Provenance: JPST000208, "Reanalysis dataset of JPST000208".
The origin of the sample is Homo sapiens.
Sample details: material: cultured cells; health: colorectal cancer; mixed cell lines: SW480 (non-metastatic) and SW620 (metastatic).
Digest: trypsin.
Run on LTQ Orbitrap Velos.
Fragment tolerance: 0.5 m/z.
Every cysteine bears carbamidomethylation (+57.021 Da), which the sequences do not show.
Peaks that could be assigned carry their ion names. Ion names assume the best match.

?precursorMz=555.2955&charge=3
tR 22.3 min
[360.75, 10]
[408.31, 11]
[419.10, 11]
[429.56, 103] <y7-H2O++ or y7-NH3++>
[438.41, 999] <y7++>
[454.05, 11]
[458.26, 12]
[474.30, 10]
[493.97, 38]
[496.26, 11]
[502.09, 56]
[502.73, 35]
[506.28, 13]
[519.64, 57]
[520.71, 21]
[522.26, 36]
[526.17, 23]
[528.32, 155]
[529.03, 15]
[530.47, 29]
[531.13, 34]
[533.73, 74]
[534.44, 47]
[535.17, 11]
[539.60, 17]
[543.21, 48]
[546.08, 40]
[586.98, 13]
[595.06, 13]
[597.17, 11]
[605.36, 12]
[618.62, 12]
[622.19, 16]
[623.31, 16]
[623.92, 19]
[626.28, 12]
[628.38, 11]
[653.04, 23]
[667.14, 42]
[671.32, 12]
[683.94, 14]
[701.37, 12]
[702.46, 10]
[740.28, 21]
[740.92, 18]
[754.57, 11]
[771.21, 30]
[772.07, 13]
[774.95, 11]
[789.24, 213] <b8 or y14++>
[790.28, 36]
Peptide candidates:
#1 SPFSGPTDPRPPPRR | 99%
Chemical formula: C73H114N24O21; Calculated monoisotopic mass: 1662.8590 Da; Cleavages seen: 1 of 14; Source protein: Transcription factor p65 (RELA, Q04206); Residues: 316-330; Precursor neutral mass: 1662.865 Da